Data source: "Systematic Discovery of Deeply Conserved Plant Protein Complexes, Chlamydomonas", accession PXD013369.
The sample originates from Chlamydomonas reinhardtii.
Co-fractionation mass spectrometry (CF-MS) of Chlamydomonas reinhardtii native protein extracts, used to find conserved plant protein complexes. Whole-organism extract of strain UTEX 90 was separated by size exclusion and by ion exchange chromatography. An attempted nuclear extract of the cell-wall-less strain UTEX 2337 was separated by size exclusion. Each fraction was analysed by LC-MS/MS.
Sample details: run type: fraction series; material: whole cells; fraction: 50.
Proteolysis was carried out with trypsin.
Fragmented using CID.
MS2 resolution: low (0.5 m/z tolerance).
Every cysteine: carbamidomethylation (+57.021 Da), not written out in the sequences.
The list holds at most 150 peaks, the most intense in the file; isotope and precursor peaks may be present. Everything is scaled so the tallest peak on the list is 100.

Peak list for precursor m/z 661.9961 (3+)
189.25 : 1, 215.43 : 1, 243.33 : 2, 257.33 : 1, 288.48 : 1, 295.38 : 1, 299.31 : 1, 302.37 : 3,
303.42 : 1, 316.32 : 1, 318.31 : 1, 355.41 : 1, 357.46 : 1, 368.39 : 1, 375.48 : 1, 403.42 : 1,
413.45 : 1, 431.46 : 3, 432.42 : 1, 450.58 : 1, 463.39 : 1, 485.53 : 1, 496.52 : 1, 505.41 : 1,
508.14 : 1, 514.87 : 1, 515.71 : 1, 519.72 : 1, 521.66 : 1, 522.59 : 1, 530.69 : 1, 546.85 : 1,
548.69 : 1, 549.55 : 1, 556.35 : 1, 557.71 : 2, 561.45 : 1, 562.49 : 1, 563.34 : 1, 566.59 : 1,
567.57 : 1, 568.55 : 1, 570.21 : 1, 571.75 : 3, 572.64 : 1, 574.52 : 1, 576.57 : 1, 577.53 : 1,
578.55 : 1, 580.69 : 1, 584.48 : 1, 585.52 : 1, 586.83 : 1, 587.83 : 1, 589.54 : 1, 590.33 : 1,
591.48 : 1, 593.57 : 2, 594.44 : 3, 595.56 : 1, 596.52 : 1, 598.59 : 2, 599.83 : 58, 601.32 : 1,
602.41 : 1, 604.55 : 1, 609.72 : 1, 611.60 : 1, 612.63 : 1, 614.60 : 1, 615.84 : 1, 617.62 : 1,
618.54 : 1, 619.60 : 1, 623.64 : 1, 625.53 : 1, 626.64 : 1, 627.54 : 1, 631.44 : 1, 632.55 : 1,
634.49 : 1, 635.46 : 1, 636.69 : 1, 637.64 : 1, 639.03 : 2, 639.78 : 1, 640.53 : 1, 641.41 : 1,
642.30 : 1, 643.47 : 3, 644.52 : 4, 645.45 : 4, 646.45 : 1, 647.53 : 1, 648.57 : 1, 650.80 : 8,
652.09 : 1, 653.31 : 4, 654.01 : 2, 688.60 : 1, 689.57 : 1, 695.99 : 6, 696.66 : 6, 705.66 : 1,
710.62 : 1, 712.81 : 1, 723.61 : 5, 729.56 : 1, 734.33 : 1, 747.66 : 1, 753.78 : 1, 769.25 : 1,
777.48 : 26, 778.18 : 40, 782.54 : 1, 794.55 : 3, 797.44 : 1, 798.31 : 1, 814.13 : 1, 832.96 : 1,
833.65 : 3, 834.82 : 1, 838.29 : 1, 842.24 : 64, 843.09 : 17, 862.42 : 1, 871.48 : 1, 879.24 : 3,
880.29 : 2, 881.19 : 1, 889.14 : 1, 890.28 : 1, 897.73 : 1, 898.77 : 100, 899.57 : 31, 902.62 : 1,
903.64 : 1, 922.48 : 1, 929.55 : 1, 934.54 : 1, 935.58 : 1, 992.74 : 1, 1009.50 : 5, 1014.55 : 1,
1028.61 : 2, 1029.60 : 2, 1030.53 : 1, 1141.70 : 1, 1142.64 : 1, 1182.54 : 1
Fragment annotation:
y11^2: 639.03
y12^2 +N: 695.99
y13^2 +Y: 777.48
y14^2 +E: 842.24
y15^2 +L: 898.77
y16^3 +M: 643.47
b3 +GML: 302.37
b4 +E: 431.46
b5 +Y: 594.44
b10^2: 571.75
b4 13C: 432.42
b5 13C: 595.56
Proposed peptide: GMLEYNYVDGLDEKPLK
Est. probability: 99%
Other candidates: none found
Elemental formula: C89H138N20O29S | Monoisotopic mass: 1982.9659 Da | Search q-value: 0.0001 | Protein: Copper-containing nitrite reductase (CHLRE_08g360550v5, A0A2K3DGH0) | Position in protein: 418-434 | Measured neutral mass: 1982.966 Da | Residues whose order the peaks leave open: Y7-G10, L11-K17